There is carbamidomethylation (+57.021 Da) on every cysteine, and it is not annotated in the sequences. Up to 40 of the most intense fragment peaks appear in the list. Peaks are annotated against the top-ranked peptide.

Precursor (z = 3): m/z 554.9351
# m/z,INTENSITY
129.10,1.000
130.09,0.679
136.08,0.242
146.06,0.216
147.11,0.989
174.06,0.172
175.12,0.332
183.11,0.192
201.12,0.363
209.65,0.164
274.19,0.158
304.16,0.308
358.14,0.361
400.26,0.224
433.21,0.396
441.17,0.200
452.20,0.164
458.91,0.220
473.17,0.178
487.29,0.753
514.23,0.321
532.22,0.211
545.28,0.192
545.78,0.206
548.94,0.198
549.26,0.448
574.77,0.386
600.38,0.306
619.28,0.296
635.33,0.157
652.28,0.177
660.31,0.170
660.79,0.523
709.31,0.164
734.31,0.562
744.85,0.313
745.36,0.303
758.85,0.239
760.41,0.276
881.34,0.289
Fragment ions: {"129.10": "y1-H2O", "130.09": "y1-NH3", "146.06": "a1", "147.11": "y1", "174.06": "b1", "183.11": "internal IS-H2O", "201.12": "internal IS", "400.26": "y4", "452.20": "b7++", "458.91": "y12+++", "487.29": "y5", "532.22": "b4", "548.94": "precursor-H2O+++", "549.26": "precursor-NH3+++", "600.38": "y6", "652.28": "b11-NH3++", "660.31": "b5", "660.79": "b11++", "709.31": "b12++", "758.85": "b13++", "760.41": "y7"}
Top candidate: (+42.01)-MDRSKENCISGPVK
Confidence: confident
Also possible: none
Elemental formula: C67H115N21O24S2; Explained intensity: 59%; Organism: Homo sapiens; Neutral mass: 1661.783 Da

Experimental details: The analysed material came from Homo sapiens. Protein cleavage by trypsin. The experiment used HCD for fragmentation.